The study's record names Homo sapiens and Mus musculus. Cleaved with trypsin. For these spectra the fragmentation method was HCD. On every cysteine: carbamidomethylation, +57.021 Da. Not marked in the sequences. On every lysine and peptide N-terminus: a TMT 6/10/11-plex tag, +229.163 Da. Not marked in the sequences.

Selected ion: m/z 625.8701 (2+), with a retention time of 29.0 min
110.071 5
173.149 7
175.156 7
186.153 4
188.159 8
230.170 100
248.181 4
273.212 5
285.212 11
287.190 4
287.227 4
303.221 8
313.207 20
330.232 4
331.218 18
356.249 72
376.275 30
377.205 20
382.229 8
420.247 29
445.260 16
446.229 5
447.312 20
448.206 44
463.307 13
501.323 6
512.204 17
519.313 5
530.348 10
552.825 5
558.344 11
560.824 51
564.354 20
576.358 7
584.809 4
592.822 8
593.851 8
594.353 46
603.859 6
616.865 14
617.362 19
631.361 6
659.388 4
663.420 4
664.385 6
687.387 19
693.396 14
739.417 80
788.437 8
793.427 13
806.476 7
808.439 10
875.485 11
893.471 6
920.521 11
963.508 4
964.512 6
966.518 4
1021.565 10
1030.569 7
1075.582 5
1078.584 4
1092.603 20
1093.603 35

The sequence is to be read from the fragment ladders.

The precursor m/z of 625.8701 at charge 2+ translates to a neutral mass of 1249.726 Da.

y ladder (C-terminus first), start = water + proton (19.018):
y1 376.275: +357.257 = K(+229.16)
y2 463.307: +87.032 = S
y3 564.354: +101.047 = T
y4 693.396: +129.042 = E
y5 806.476: +113.080 = L/I
y6 920.521: +114.045 = N
From the final y ion to the whole peptide (MH+): 330.21 = T with the terminal +229.16

b series, reading in from the N-terminus, initial value a proton (1.007):
b1 331.218: +330.211 = T with the terminal +229.16
b2 445.260: +114.042 = N
b3 558.344: +113.084 = L/I
b4 687.387: +129.043 = E
b5 788.437: +101.050 = T
The gap from the last b ion to the whole peptide (MH+, less water) is 444.29, which corresponds to perhaps K(+229.16) + S (order unknown)

Match: TNLETSK, calculated mass 1249.728 Da. The steps do not tell L from I, so the letters chosen there are not shown by the ladders.

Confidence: 99%
Ion assignments: 230.170: tag ion | 303.221: a1+ | 331.218: b1+ | 376.275: y1+ | 445.260: b2+ | 463.307: y2+ | 530.348: a3+ | 558.344: b3+ | 564.354: y3+ | 616.865: parent-H2O++ | 617.362: parent-NH3++ | 659.388: a4+ | 687.387: b4+ | 693.396: y4+ | 788.437: b5+ | 806.476: y5+ | 920.521: y6+